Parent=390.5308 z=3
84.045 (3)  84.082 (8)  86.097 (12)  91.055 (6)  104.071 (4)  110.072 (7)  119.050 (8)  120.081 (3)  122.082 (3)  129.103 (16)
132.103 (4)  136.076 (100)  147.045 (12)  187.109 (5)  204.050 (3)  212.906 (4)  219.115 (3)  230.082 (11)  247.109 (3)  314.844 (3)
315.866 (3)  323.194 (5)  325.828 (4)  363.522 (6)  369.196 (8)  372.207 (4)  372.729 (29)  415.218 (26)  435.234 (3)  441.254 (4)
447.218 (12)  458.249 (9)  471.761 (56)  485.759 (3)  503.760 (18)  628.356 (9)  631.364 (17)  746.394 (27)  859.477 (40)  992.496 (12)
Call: YM[Oxidation]DVSRNRL (prob. 0.99)
Formula: C48H80N16O16S; Explained intensity: 56%; Bonds covered: 5 of 8; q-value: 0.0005; Protein: PH domain leucine-rich repeat-containing protein phosphatase 1 (PHLPP1, O60346); Organism: Homo sapiens
Assignments:
86.097,Imm-L/I
132.103,y1
136.076,Imm-Y
187.109,int(VS)
247.109,b2-CH4SO
323.194,y5++
369.196,parent-CH4SO+++
372.729,y6++
471.761,y8-CH4SO++
503.760,y8++
628.356,y5-NH3
859.477,y7

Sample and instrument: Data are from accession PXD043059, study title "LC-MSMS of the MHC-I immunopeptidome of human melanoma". The sample originates from Homo sapiens. Sample conditions: extract: MHC class I immunoprecipitated peptides. The peptides were not produced by a protease digestion step. Acquisition instrument: orbitrap.